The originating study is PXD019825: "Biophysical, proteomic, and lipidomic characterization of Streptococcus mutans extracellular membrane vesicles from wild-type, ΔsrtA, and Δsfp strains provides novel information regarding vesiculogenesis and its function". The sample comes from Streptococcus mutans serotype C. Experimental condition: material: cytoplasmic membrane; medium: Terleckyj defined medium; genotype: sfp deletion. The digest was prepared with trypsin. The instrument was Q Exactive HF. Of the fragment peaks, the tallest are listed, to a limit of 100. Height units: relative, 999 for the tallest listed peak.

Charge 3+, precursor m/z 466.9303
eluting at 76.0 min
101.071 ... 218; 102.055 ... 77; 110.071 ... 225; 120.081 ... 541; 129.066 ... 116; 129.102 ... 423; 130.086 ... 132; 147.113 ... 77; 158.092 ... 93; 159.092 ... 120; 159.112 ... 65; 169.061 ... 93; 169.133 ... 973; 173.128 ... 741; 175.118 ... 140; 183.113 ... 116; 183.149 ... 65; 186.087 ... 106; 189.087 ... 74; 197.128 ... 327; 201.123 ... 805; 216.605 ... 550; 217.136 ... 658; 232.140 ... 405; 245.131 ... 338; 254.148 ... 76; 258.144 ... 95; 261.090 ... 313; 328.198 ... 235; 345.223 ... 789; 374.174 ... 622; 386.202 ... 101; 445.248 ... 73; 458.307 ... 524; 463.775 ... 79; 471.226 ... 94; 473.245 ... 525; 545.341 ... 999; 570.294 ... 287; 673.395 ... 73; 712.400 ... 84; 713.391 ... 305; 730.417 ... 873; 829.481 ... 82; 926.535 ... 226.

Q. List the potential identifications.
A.
- IMEVPVGQSLIGR, probability 0.99

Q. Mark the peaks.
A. 101.071: Q immonium, 102.055: E immonium, 158.092: y1-NH3, 169.133: VP-CO internal, 173.128: SL-CO internal, 175.118: y1, 183.113: SL-H2O internal, 186.087: GQ internal, 197.128: VP internal, 201.123: SL internal, 217.136: a2, 232.140: y2, 245.131: b2, 254.148: PVG internal, 261.090: ME internal, 328.198: y3-NH3, 345.223: y3, 374.174: b3, 386.202: GQSL internal, 445.248: a4, 458.307: y4, 463.775: y9 2+, 473.245: b4, 545.341: y5, 570.294: b5, 673.395: y6, 712.400: y7-H2O, 713.391: y7-NH3, 730.417: y7, 829.481: y8, 926.535: y9

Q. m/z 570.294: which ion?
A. m/z 570.294, ion b5, the first 5 residues (IMEVP), charge 1+.

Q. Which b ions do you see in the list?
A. b2, b3, b4 and b5.